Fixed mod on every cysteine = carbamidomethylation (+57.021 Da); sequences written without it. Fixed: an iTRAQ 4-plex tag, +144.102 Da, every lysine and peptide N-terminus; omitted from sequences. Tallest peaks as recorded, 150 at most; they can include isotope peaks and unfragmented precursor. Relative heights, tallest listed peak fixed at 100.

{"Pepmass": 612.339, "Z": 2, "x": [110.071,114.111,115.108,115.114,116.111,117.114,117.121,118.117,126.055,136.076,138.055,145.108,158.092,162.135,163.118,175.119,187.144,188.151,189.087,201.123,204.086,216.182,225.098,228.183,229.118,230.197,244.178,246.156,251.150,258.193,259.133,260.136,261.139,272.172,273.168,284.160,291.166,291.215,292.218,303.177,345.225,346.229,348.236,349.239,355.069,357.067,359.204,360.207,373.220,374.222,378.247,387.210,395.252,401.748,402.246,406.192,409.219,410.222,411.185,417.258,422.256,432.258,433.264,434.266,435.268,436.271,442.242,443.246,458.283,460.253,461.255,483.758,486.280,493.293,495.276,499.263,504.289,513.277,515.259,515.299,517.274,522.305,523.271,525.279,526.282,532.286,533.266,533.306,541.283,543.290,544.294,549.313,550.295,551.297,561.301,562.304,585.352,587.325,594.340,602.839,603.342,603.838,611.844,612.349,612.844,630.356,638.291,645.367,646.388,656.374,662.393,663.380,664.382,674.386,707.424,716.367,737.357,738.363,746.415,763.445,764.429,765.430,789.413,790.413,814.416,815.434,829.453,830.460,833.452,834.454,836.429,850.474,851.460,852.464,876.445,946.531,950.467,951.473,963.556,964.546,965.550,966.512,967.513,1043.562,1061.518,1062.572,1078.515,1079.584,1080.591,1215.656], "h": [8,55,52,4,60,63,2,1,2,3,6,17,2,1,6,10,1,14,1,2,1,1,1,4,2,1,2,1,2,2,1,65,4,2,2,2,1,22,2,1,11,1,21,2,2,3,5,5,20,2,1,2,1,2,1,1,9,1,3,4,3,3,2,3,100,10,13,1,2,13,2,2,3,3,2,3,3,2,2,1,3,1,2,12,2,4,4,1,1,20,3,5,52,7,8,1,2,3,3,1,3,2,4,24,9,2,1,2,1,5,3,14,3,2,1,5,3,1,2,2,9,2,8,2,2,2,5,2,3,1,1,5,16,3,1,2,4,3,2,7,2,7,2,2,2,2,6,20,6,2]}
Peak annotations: y1 +K 291.215 | y2 +G 348.236 | y3 +S 435.268 | y4 +N[Deamidated] 550.295 | y5 +L 663.380 | y6 +T 764.429 | y7 +S 851.460 | y8 +I 964.546 | b1 +D 260.136 | b2 +I 373.220 | b3 +S 460.253 | b4 +T 561.301 | b5 +L 674.386 | b6 +N[Deamidated] 789.413 | b7 +S 876.445 | y3-18 417.258 | y4-18 532.286 | y4-17 533.266 | y5-18 645.367 | y6-18 746.415 | y7-18 833.452 | y8-18 946.531 | b3-18 442.242 | b4-18 543.290 | b5-18 656.374 | a2 345.225 | a3 432.258 | a4 533.306 | a5 646.388 | precursor-18^2+ 603.342 | internal ST 189.087 | internal IS 201.123 | internal LN[Deamidated] 229.118 | tag ion 145.108 | tag reporter 114.111 | tag reporter 115.108 | tag reporter 115.114 | tag reporter 116.111 | tag reporter 117.114 | tag reporter 117.121 | tag reporter M+1 118.117 | b1 M+1 261.139 | y1 M+1 292.218 | a2 M+1 346.229 | y2 M+1 349.239 | b2 M+1 374.222 | a3 M+1 433.264 | y3 M+1 436.271 | b3-18 M+1 443.246 | b3 M+1 461.255 | b4-18 M+1 544.294 | y4 M+1 551.297 | b4 M+1 562.304 | precursor-18^2+ M+1 603.838 | y5 M+1 664.382 | y6 M+1 765.430 | b6 M+1 790.413 | y7-18 M+1 834.454 | y7 M+1 852.464 | y8 M+1 965.550
Possible identities:
* DISTLN[Deamidated]SGK | 0.99
Modified residues: deamidation on N6
Molecular formula: C46[13C]6H90N12[15N]2O19
Monoisotopic mass: 1222.6649 Da
Share of listed intensity explained: 71%
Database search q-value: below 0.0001
From protein: Dolichyl-diphosphooligosaccharide--protein glycosyltransferase subunit 1 (Rpn1, Q91YQ5)
Residues: 509-517
Organism: Mus musculus
Precursor neutral mass: 1222.663 Da
Residues whose order the peaks leave open: none

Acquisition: Species sampled: Mus musculus. Experimental condition: material: sperm; itraq mix: Cmtm4 knockout and wild type. The digestion used trypsin. Run on Q Exactive.